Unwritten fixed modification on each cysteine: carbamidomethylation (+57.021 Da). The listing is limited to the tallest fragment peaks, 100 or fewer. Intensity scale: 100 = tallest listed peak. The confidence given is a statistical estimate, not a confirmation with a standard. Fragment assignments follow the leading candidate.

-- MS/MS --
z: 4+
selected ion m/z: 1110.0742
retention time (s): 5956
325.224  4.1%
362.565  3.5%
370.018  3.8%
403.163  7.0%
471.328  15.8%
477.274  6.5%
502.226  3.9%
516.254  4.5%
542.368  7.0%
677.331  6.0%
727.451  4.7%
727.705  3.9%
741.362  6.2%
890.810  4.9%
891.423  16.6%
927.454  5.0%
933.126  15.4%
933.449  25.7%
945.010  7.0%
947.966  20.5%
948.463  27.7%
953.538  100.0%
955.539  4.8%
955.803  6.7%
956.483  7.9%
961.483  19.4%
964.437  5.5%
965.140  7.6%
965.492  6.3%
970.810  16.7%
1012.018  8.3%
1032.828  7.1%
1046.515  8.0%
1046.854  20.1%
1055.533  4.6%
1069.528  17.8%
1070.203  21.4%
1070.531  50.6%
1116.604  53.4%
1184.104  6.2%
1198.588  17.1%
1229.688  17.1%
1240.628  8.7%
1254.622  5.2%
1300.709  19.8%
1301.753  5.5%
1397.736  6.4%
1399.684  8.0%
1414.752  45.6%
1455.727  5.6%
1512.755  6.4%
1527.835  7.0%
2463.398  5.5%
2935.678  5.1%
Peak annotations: y4 471.328; y5 542.368; y7 727.451; y9 953.538; y9++ 477.274; y10 1116.604; y11 1229.688; y12 1300.709; y13 1414.752; y14 1527.835; y17++ 965.492; b12++ 677.331; b13++ 741.362; b15++ 891.423; b16++ 947.966; b17++ 1012.018; b18++ 1069.528; b22++ 1254.622; b24+++ 933.126; b25++ 1455.727; b25+++ 970.810; b27+++ 1046.515; b28+++ 1070.203; y13-NH3 1397.736; internal PVK 325.224; internal LCE 403.163; b16++ isotope 948.463; b27+++ isotope 1046.854; b28+++ isotope 1070.531
Plausible peptides:
- DVGRPQPGRENFQNWLKDGTVLCELINALYPEGQAPVKK (90%)
Modified residues: only the fixed ones
Mass error: -0.5 ppm
Bond coverage: 17 of 38

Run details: Species of origin: Homo sapiens. Recorded for this sample: clinical group: rheumatoid arthritis; material: CD8+ T cells; method: LC-MS/MS Q Exactive. Enzyme: trypsin. Fragmentation was carried out by HCD.